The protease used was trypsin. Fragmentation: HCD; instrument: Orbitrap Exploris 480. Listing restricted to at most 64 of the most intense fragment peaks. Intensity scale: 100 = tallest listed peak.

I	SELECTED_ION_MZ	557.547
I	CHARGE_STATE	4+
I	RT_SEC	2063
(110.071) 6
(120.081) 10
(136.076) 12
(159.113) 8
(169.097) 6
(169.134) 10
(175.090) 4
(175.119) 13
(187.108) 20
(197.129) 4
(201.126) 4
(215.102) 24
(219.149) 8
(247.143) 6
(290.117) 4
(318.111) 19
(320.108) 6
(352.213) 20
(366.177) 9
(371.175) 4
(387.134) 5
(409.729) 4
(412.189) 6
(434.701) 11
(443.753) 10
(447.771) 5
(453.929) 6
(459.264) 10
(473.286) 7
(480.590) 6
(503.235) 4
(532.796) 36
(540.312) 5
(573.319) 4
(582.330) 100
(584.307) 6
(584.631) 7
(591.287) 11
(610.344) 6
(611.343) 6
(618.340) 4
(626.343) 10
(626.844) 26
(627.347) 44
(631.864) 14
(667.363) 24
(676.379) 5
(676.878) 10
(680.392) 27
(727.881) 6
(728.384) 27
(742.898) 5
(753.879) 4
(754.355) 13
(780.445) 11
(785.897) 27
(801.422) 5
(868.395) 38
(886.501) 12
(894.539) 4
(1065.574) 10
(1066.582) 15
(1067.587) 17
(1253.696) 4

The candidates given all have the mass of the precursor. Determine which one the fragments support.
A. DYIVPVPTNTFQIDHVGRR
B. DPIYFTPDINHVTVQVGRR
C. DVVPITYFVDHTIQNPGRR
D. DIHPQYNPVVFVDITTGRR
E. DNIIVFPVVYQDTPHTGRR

(D)
b and y ions with a match: 1 for A, 1 for B, 3 for C, 14 for D and 2 for E.

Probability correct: 0.99
Ion assignments:
y10++ 582.33
b7 868.40
y9++ 532.80
y12++ 680.39
y6++ 352.21
y11++ 631.86
y1 175.12
b6 754.36
Y immonium 136.08
b5 591.29
b7++ 434.70
y8++ 459.26
F immonium 120.08
int(PV-CO) 169.13
b3 366.18
int(VF-CO) 219.15
H immonium 110.07
y12+++ 453.93
int(VF) 247.14
y7-NH3 801.42
int(PV) 197.13
a2 201.13
y7++ 409.73
b13-H2O++ 753.88
Probable co-eluting peptide: VDCVSVGDLLGHAVQR/3 at m/z 556.62, with b2 215.10, b3 318.11, y4 473.29, y5 610.34, y6 667.36, y7 780.45, y10 1065.57